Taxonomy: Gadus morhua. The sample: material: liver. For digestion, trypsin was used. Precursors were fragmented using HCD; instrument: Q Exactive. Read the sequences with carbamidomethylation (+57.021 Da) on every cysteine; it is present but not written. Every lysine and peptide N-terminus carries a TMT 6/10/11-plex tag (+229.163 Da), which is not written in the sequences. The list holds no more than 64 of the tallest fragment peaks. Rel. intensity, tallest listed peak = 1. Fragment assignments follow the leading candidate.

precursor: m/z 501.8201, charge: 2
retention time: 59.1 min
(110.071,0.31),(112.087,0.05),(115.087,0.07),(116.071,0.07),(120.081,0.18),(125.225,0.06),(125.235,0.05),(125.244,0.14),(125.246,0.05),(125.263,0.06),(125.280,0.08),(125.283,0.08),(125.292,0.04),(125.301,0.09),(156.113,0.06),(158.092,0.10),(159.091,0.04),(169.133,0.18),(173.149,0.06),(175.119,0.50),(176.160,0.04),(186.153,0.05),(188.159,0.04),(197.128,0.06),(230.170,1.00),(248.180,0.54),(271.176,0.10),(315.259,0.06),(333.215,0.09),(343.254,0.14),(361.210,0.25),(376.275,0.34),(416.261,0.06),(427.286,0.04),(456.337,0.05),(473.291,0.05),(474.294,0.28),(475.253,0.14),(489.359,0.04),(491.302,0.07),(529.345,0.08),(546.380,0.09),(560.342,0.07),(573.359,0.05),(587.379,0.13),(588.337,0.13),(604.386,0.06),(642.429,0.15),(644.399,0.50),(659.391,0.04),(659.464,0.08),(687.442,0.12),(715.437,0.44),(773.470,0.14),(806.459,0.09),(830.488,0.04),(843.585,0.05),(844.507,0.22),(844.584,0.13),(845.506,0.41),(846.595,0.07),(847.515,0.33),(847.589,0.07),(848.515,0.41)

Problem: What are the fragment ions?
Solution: 230.170 whole tag, 175.119 y1, 644.399 b4, 715.437 b5, 474.294 b2, 361.210 b1, 642.429 y6, 587.379 b3, 687.442 a5, 158.092 y1-NH3, 271.176 y2-NH3, 333.215 a1, 529.345 y5, 416.261 y4, 112.087 imm R-NH3

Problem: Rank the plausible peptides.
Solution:
* MLIGALR 99%

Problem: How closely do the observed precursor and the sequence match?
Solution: From the calculated m/z, 501.8202, an error of -0.2 ppm follows.

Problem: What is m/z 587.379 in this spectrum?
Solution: m/z 587.379 is labelled b3, which refers to the first 3 residues (MLI), charge 1+.

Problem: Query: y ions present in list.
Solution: y1, y4, y5 and y6.

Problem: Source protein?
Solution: Pyruvate carboxylase (pc, A0A8C5FNX4), residues 799 to 805.